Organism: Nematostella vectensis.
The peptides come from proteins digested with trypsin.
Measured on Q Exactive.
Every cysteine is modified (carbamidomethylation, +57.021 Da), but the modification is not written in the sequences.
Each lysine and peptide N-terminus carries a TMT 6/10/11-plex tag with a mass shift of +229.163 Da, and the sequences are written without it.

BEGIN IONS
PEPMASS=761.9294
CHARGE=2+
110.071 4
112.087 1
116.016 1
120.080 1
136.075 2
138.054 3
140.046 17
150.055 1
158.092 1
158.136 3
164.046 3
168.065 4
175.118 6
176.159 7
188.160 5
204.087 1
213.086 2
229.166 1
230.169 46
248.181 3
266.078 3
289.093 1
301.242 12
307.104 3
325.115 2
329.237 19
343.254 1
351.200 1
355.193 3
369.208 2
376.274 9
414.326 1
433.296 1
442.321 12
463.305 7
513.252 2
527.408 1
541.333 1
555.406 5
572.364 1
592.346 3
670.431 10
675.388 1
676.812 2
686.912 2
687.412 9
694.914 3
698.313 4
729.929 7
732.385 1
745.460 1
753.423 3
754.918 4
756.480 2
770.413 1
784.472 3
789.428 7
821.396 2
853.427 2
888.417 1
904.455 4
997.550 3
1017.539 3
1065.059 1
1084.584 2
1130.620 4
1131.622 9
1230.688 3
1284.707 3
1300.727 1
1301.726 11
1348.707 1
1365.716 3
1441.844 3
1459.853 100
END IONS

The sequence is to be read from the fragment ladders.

The 2+ precursor at m/z 761.9294 corresponds to a neutral mass of 1521.844 Da.

From the C-terminus, the y series, with water plus one proton (19.018) as its origin:
y1 376.274: +357.256 = K(+229.16)
y2 463.305: +87.031 = S
y3 592.346: +129.041 = E
y5 853.427: +261.081 = a gap that could be C(+57.02) + T, or M(+15.99) + N
Between the last y ion and the whole peptide (MH+): 669.42 = a gap (residues unknown)

Beginning at a proton (1.007), read the b ions from the N-terminus:
b1 329.237: +328.230 = V with the terminal +229.16
b2 442.321: +113.084 = L/I
b3 555.406: +113.085 = L/I
b4 670.431: +115.025 = D
b5 784.472: +114.041 = N

The complement of y 592.346 lies 147.04 from b 784.472: M(+15.99)

VLLDNM(+15.99)ESK is the matched peptide, and its calculated mass is 1521.848 Da. Note that the steps do not separate L from I.

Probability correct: 99%
Fragment matches: 376.274 y1 | 463.305 y2 | 592.346 y3 | 853.427 y5 | 329.237 b1 | 442.321 b2 | 555.406 b3 | 670.431 b4 | 784.472 b5 | 675.388 y4-CH4SO | 789.428 y5-CH4SO | 904.455 y6-CH4SO | 1017.539 y7-CH4SO | 1130.620 y8-CH4SO | 301.242 a1 | 414.326 a2 | 527.408 a3 | 756.480 a5 | 729.929 p-CH4SO^2 | 230.169 whole tag